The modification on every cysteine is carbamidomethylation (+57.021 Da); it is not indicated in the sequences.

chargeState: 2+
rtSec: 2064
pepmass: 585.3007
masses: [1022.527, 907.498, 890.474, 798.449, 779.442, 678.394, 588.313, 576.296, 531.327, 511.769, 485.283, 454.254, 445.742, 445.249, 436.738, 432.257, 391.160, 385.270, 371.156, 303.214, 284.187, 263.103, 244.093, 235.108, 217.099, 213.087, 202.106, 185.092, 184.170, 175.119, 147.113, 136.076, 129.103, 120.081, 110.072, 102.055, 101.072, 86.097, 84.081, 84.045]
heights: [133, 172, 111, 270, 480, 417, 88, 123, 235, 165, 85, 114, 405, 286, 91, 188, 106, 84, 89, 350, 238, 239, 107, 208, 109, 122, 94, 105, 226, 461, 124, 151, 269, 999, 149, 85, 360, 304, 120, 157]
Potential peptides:
  FDQTFVEKR, 0.99
Modifications: none
Calculated mass: 1168.5877 Da
Bond coverage: 8 of 8
Source protein: Sorting nexin 1 (SNX1, D8LM83)
Position in protein: 103-111
Ions assigned:
- 120.081: Imm-F
- 779.442: y_6
- 175.119: y_1
- 678.394: y_5
- 445.742: y_7-NH3++
- 101.072: Imm-Q
- 303.214: y_2
- 445.249: y_7-H2O++
- 263.103: b_2
- 531.327: y_4
- 235.108: a_2
- 432.257: y_3
- 907.498: y_7
- 511.769: y_8++
- 84.045: Imm-E-H2O
- 1022.527: y_8
- 576.296: p-H2O++
- 84.081: Imm-K-NH3
- 454.254: y_7++
- 890.474: y_7-NH3
- 244.093: int(DQ)
- 391.160: b_3
- 102.055: Imm-E

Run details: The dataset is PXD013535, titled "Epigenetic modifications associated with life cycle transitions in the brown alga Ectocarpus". In terms of species, the sample is from Ectocarpus siliculosus. Sample conditions: strain: Ec32; material: histones from isolated nuclei; extract: acid-extracted histones, SDS-PAGE gel band, protease digest. Proteolysis was carried out with trypsin. Acquisition details: instrument Q Exactive HF-X, fragmentation HCD.